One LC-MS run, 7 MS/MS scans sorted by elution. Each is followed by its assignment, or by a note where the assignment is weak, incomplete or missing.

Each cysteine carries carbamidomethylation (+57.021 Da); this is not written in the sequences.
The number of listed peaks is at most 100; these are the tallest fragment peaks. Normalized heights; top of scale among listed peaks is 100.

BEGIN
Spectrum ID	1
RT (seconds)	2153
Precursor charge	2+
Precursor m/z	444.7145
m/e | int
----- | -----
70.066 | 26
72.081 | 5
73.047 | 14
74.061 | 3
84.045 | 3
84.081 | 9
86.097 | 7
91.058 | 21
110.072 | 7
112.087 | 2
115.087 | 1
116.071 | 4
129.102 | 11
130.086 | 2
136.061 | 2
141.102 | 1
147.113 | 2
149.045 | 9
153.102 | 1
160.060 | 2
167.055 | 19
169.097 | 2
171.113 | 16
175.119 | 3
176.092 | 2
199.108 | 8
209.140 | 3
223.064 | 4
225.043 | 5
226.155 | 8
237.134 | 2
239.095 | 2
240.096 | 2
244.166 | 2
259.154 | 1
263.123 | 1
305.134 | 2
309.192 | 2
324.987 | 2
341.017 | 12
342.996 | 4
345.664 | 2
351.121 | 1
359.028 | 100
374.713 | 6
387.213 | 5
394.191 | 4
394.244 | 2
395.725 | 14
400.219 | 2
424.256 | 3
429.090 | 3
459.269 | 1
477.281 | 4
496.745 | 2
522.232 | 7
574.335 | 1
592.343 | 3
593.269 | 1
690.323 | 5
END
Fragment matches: 70.066 (imm(P)), 74.061 (a1), 84.081 (imm(K-NH3)), 116.071 (y1), 171.113 (a2), 199.108 (b2), 345.664 (y6++), 394.191 (y7++), 394.244 (int(PAPK)), 395.725 (p-H3PO4++), 424.256 (y4-H3PO4), 522.232 (y4), 574.335 (b6-H2O), 592.343 (b6), 593.269 (y5), 690.323 (y6)
Leading candidate: TPPAPKT(+79.97)P
Probability correct: 0.90
Mass error: -1.1 ppm
Explained intensity: 27%
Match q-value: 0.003
Precursor neutral mass: 887.414 Da
Peptide ends: one end was not made by the enzyme
Residues whose order the peaks leave open: P5-K6

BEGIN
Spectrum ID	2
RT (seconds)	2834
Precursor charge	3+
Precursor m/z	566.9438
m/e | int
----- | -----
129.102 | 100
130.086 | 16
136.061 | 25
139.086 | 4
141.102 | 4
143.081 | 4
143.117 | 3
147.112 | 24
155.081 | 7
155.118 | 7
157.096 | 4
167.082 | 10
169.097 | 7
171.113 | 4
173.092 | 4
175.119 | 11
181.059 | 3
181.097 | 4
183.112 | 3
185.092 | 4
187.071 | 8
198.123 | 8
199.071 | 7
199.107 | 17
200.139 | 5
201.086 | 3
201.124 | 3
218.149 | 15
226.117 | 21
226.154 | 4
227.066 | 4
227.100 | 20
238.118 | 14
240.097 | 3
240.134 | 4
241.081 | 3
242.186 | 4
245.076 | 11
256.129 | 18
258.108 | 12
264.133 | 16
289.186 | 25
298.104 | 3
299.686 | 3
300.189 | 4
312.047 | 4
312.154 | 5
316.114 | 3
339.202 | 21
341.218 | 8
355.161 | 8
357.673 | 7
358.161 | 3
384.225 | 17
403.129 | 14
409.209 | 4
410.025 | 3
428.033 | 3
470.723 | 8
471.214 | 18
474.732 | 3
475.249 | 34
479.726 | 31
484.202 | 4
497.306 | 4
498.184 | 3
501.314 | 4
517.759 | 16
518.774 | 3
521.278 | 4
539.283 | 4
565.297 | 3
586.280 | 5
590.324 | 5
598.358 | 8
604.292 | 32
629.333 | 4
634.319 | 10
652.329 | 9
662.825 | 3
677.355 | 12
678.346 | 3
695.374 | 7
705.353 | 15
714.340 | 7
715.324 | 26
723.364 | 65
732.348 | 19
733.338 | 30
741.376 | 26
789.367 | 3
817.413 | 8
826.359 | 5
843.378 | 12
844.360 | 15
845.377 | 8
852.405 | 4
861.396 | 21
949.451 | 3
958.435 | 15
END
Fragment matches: 129.102 (y1-H2O), 130.086 (y1-NH3), 141.102 (int(AP-CO)), 143.081 (int(AA)), 147.112 (y1), 157.096 (int(PS-CO)), 167.082 (int(PS-H2O)), 169.097 (int(AP)), 173.092 (int(EA-CO)), 185.092 (int(PS)), 187.071 (int(EG)), 199.107 (int(PQ(+0.98)-CO)), 200.139 (y2-H2O), 201.086 (int(EA)), 201.124 (y2-NH3), 218.149 (y2), 226.154 (int(KP)), 227.066 (b2-H2O), 227.100 (int(PQ(+0.98))), 238.118 (int(PSA-H2O)), 242.186 (int(LK)), 245.076 (b2), 256.129 (int(PSA)), 258.108 (int(Q(+0.98)Q)), 289.186 (y3), 298.104 (int(EGE-H2O)), 316.114 (int(EGE)), 355.161 (int(PQ(+0.98)Q)), 357.673 (y7-H2O++), 358.161 (b3), 384.225 (int(KPSA)), 470.723 (y9-H2O++), 471.214 (y9-NH3++), 475.249 (y5), 479.726 (y9++), 484.202 (int(PQ(+0.98)QE)), 565.297 (b5-H2O), 586.280 (y6-H2O), 604.292 (y6), 652.329 (b6-H2O), 662.825 (y13-NH3++), 714.340 (y7-H2O), 715.324 (y7-NH3), 723.364 (b7-H2O), 732.348 (y7), 741.376 (b7), 843.378 (y8-H2O), 844.360 (y8-NH3), 861.396 (y8), 949.451 (b9-H2O), 958.435 (y9)
Leading candidate: EDLKPSAPQ(+0.98)QEGEAAK
Probability correct: 0.90
Next best: EDLKPSAPQQ(+0.98)EGEAAK, probability 0.05
Mass error: -0.7 ppm
Explained intensity: 67%
Precursor neutral mass: 1697.810 Da
Residues whose order the peaks leave open: E1-D2, K4-A7, G12-E13

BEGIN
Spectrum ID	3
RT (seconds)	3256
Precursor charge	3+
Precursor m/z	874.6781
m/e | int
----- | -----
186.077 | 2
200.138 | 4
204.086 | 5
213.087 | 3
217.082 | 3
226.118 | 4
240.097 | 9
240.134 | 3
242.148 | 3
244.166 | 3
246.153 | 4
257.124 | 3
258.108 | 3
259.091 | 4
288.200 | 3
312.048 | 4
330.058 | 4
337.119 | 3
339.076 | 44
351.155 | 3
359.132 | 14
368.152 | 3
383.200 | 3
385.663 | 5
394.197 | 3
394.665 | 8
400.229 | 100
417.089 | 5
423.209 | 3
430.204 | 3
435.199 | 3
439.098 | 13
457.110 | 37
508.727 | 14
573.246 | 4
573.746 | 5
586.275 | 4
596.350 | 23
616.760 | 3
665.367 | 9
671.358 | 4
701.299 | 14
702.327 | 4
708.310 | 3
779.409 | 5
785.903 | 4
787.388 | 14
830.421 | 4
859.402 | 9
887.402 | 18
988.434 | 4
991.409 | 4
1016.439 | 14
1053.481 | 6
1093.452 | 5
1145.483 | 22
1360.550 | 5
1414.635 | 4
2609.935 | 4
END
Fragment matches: 217.082 (int(ES)), 226.118 (int(PQ)), 259.091 (int(EE)), 351.155 (b5++), 383.200 (y3-NH3), 385.663 (b6-H2O++), 394.665 (b6++), 400.229 (y3), 423.209 (b3), 435.199 (b7-H2O++), 508.727 (b8++), 573.246 (b9++), 573.746 (b9++ iso1), 586.275 (b4), 596.350 (y5), 616.760 (b10++), 665.367 (y6-H3PO4), 701.299 (b5), 779.409 (y7-H3PO4), 859.402 (a7), 887.402 (b7), 988.434 (y8-H2O), 1016.439 (b8), 1093.452 (y9), 1145.483 (b9)
Leading candidate: REHYDSVEESS(+79.97)ESENS(+79.97)PVPQR via the M+1 peak
Probability correct: 0.70
Next best: REHYDSVEESSES(+79.97)ENS(+79.97)PVPQR via the M+1 peak, probability 0.20; REHYDSVEES(+79.97)SESENS(+79.97)PVPQR via the M+1 peak, probability 0.05
Precursor neutral mass: 2621.012 Da (M+1 peak)

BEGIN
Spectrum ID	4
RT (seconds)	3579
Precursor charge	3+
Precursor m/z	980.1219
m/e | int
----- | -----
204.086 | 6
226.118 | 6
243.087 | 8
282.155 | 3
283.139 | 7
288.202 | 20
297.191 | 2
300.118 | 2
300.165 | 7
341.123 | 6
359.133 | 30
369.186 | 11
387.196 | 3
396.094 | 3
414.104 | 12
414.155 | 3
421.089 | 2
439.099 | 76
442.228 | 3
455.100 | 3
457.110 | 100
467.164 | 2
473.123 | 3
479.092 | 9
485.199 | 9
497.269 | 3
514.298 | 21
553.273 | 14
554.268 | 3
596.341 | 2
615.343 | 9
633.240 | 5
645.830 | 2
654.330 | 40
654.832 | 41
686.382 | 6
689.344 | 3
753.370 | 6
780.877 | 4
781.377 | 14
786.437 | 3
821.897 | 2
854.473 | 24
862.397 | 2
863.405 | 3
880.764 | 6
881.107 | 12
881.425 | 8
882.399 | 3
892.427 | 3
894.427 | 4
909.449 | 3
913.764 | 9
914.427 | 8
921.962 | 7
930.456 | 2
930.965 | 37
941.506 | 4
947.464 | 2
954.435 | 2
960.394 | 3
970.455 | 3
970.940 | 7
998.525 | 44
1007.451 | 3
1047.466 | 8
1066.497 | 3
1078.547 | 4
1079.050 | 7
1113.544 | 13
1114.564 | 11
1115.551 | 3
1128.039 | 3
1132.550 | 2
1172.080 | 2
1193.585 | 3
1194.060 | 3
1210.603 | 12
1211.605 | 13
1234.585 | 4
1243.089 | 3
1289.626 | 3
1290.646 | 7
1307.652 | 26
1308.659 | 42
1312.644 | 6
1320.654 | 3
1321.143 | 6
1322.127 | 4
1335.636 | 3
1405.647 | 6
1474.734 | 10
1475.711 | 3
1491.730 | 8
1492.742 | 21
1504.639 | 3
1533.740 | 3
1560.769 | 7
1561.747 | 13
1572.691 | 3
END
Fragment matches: 283.139 (int(NAP)), 288.202 (y2), 297.191 (int(PAK)), 300.118 (int(PSD)), 300.165 (int(KGN)), 467.164 (int(GNKS(+79.97))), 485.199 (int(PSDNA)), 497.269 (y4-NH3), 514.298 (y4), 615.343 (y5), 654.330 (y13++), 654.832 (y13++ iso1), 686.382 (y6), 689.344 (y14-NH3++), 780.877 (y16-H3PO4++), 781.377 (y16-H3PO4++ iso1), 854.473 (y8), 930.456 (y19-H3PO4++), 930.965 (y19-H3PO4++ iso1), 941.506 (y9), 970.455 (y19-H2O++), 970.940 (y19-NH3++), 998.525 (y10), 1078.547 (y22-H3PO4++), 1079.050 (y22-H3PO4++ iso1), 1113.544 (y11), 1193.585 (y12-NH3), 1210.603 (y12), 1211.605 (y12 iso1), 1290.646 (y13-NH3), 1307.652 (y13), 1308.659 (y13 iso1), 1320.654 (y27-H3PO4++), 1491.730 (y15), 1492.742 (y15 iso1), 1560.769 (y16-H3PO4)
Leading candidate: AQPSDNAPAKGNKS(+79.97)PSPPDGSPAATPEIR via the M+1 peak
Probability correct: 0.80
Next best: AQPSDNAPAKGNKSPS(+79.97)PPDGSPAATPEIR via the M+1 peak, probability 0.10; AQPS(+79.97)DN(+0.98)APAKGNKSPSPPDGSPAATPEIR, probability 0.05
Precursor neutral mass: 2937.344 Da (M+1 peak)

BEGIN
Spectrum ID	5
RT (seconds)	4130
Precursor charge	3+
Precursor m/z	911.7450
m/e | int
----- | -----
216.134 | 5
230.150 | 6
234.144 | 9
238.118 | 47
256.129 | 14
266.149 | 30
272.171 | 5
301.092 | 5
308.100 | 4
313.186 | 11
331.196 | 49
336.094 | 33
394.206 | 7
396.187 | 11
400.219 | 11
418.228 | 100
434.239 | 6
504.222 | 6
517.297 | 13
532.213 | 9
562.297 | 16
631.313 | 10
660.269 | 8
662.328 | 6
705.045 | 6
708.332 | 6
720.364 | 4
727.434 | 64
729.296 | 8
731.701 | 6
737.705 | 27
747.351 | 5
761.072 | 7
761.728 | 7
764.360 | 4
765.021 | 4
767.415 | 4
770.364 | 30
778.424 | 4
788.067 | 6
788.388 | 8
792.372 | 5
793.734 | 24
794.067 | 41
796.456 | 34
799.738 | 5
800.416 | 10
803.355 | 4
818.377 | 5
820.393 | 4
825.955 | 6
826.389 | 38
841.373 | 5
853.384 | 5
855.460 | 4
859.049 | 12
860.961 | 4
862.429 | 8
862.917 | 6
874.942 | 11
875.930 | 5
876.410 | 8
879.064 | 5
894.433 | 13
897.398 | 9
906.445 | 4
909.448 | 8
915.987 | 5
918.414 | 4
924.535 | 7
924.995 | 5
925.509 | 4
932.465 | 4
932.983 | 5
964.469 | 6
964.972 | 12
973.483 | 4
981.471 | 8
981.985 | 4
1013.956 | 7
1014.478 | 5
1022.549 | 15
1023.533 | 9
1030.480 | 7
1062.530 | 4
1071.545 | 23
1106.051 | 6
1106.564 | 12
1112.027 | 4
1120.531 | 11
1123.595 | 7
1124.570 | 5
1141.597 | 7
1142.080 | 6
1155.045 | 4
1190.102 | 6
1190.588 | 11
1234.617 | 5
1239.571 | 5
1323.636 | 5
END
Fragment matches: 216.134 (y2-H2O), 230.150 (int(TK)), 234.144 (y2), 238.118 (b3-H2O), 256.129 (b3), 313.186 (y3-H2O), 331.196 (y3), 336.094 (int(PAS(+79.97))), 396.187 (b5-H3PO4), 400.219 (y4-H2O), 418.228 (y4), 517.297 (y5), 532.213 (int(PAS(+79.97)PV)), 562.297 (y10++), 660.269 (int(PAS(+79.97)PVQ)), 662.328 (y12++), 720.364 (b8-H3PO4), 727.434 (y7), 796.456 (y8-H3PO4), 825.955 (y16-H3PO4++), 859.049 (y23+++), 874.942 (y16++), 876.410 (y8-H2O), 894.433 (y8), 909.448 (y17-H3PO4++), 973.483 (y18-H3PO4++), 1013.956 (y18-NH3++), 1071.545 (y20-H3PO4++), 1112.027 (y20-NH3++), 1120.531 (y20++), 1155.045 (y21-H3PO4++), 1234.617 (y11-H2O), 1323.636 (y12)
Leading candidate: SAPAS(+79.97)PVQS(+79.97)PAKEAETKS(+79.97)PLVSPSK
Probability correct: 0.90
Mass error: +0.7 ppm
Explained intensity: 50%
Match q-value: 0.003
Precursor neutral mass: 2732.213 Da
Residues whose order the peaks leave open: S1-A2, A4-S5, P6-S9, P10-E13, A14-E15, T16-K17, P19-L20, S24-K25

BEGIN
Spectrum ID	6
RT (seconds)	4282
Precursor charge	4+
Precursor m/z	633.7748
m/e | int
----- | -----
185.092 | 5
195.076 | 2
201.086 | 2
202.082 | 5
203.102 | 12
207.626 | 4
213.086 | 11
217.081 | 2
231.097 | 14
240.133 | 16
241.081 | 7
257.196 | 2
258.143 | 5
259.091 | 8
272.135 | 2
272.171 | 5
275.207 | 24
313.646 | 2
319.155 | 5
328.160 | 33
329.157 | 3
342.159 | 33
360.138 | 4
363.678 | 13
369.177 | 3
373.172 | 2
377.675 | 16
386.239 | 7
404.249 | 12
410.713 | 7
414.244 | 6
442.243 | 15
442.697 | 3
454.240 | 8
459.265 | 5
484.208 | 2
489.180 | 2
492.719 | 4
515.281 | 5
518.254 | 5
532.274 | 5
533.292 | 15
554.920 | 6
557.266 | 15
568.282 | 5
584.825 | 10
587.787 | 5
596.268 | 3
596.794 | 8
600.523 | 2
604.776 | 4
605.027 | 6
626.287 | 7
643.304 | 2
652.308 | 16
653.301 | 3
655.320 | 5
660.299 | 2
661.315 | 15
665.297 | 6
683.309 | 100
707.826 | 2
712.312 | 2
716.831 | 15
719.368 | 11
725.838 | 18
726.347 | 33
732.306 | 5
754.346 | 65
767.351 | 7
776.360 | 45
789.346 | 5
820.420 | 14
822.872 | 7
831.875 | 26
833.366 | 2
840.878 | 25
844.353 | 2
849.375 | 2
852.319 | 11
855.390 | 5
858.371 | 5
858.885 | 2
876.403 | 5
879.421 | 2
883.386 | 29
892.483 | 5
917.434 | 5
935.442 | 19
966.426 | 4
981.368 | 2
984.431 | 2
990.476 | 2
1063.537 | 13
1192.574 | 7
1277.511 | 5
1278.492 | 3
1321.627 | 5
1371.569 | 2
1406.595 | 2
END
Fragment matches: -
Leading candidate: unknown
Precursor neutral mass: 2531.070 Da

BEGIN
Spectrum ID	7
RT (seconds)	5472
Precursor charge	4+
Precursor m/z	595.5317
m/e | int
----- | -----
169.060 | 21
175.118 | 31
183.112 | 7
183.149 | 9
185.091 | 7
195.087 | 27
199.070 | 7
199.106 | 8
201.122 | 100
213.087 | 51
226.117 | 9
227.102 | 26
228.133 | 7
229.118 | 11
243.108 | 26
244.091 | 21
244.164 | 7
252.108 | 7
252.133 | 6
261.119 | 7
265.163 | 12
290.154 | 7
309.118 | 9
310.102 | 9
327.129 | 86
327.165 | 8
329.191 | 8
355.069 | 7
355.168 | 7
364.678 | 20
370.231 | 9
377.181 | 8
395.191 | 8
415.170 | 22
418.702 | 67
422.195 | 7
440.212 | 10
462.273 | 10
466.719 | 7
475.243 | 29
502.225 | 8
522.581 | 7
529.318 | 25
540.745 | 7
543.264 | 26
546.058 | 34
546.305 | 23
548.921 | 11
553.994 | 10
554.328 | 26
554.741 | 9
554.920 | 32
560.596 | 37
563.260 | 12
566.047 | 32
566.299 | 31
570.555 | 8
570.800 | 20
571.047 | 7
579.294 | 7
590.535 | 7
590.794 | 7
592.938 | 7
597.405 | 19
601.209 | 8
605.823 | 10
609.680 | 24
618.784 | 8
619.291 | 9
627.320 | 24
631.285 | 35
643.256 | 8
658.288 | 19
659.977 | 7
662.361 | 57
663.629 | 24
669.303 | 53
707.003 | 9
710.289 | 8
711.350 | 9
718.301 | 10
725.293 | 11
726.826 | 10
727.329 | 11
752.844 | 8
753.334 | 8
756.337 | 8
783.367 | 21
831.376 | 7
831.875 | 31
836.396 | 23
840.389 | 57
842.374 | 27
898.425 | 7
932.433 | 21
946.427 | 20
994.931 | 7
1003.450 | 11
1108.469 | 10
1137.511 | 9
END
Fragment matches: 195.087 (b2), 243.108 (y3-H2O), 244.091 (y3-NH3), 252.108 (b3), 261.119 (y3), 327.129 (int(NPD)), 355.168 (b7-H2O++), 415.170 (b4), 440.212 (int(DLNP)), 522.581 (b14+++), 543.264 (b5), 554.741 (b10++), 560.596 (b15+++), 592.938 (b16+++), 618.784 (b11++), 619.291 (b11++ iso1), 631.285 (b17+++), 707.003 (b19+++), 726.826 (b13++), 727.329 (b13++ iso1), 783.367 (b14++), 831.376 (b15-H2O++), 831.875 (b15-NH3++), 840.389 (b15++), 842.374 (b8), 946.427 (b17++), 994.931 (b18-NH3++), 1003.450 (b18++), 1108.469 (b10)
Leading candidate: HGGYKPSDEHKTDLNPDNLQGG
Probability correct: 0.99
Mass error: +3.8 ppm
Explained intensity: 32%
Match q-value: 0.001
Precursor neutral mass: 2378.098 Da
Peptide ends: one end was not made by the enzyme
Residues whose order the peaks leave open: H1-G2, P6-D8, E9-H10, T12-D13, Q20-G22

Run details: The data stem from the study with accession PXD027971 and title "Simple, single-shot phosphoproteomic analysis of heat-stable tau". The study's record names Macaca mulatta and Rattus norvegicus. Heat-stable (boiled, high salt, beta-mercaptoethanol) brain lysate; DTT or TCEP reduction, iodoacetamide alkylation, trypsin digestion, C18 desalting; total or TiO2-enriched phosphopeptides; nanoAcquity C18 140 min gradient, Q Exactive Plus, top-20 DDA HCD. Sample details: material: dorsolateral prefrontal cortex; time: 7 years of age; age group: young; extract: heat-stable fraction, TiO2 phosphopeptide enrichment. Peptides were generated by digestion with trypsin.